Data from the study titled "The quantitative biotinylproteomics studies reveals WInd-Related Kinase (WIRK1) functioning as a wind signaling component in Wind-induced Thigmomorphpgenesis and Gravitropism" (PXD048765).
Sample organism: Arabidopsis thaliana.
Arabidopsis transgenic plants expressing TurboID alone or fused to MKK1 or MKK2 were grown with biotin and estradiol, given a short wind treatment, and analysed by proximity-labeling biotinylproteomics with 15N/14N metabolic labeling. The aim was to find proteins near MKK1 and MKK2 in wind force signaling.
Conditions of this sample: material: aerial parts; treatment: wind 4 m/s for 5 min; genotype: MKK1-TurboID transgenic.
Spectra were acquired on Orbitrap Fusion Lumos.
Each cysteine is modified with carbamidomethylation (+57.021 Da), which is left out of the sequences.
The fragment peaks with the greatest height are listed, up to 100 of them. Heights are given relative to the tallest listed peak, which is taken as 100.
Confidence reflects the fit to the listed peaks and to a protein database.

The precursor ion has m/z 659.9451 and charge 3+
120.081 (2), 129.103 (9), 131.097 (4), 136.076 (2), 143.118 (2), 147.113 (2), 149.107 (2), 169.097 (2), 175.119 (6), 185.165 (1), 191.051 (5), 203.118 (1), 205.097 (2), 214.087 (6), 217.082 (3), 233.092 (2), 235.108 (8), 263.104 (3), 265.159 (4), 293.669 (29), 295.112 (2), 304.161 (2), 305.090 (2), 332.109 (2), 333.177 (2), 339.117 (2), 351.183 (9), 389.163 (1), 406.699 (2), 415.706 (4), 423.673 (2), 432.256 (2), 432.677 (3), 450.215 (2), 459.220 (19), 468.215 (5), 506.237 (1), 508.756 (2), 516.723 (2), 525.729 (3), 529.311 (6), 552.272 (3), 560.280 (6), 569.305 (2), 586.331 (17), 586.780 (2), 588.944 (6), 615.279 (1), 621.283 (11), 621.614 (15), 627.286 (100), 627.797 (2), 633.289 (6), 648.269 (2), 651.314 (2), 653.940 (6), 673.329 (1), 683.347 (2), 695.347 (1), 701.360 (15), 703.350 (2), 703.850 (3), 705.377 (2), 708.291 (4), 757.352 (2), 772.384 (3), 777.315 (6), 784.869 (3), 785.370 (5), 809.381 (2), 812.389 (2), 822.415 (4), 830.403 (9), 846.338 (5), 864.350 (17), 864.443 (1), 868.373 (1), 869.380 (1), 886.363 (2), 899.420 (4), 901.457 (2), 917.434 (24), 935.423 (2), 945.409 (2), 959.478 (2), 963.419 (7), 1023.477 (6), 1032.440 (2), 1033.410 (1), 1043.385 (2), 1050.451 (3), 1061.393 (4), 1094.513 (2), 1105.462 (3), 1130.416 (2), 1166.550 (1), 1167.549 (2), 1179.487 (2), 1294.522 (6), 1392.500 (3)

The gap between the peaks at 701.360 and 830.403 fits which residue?
That is a gap of 129.043, so it matches glutamate (E) (residue mass 129.043).

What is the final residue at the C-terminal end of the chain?
Arginine [R].

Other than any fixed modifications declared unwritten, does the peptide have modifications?
Modified: yes (phosphorylation on S7).

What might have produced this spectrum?
DFSRSDS(+79.97)SVSEDGPKER - probable

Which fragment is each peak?
627.286 (precursor-H3PO4³⁺); 293.669 (y5²⁺); 917.434 (y8); 459.220 (y8²⁺); 586.331 (y5); 864.350 (b8-H3PO4); 701.360 (y6); 351.183 (y6²⁺); 830.403 (y7); 235.108 (a2); 963.419 (b9-H3PO4); 777.315 (b7-H3PO4); 1294.522 (b12-H3PO4); 653.940 (precursor-H2O³⁺); 529.311 (y4); 175.119 (y1); 899.420 (y8-H2O); 415.706 (y7²⁺); 1061.393 (b9); 265.159 (y4²⁺); 708.291 (b6); 552.272 (y10²⁺); 263.104 (b2); 1392.500 (b12); 432.677 (b8-H3PO4²⁺); 217.082 (int(SE)); 525.729 (b10-H3PO4²⁺); 1050.451 (b10-H3PO4); 586.780 (y11-H3PO4²⁺); 508.756 (y9²⁺); 809.381 (y15-H3PO4²⁺); 120.081 (Imm-F); 332.109 (int(SED)); 1179.487 (b11-H3PO4); 432.256 (y3); 812.389 (y7-H2O); 304.161 (y2); 450.215 (y8-H2O²⁺); 1043.385 (b9-H2O); 406.699 (y7-H2O²⁺); 683.347 (y6-H2O); 1130.416 (b10-H2O); 569.305 (y5-NH3); 506.237 (b4); 389.163 (b7-H3PO4²⁺); 1033.410 (a9)

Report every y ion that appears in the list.
y1, y2, y3, y4, y5, y6, y7, y8, y9 and y10.

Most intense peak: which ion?
m/z 627.286 is assigned as precursor-H3PO4³⁺, that is, the whole peptide after loss of phosphoric acid.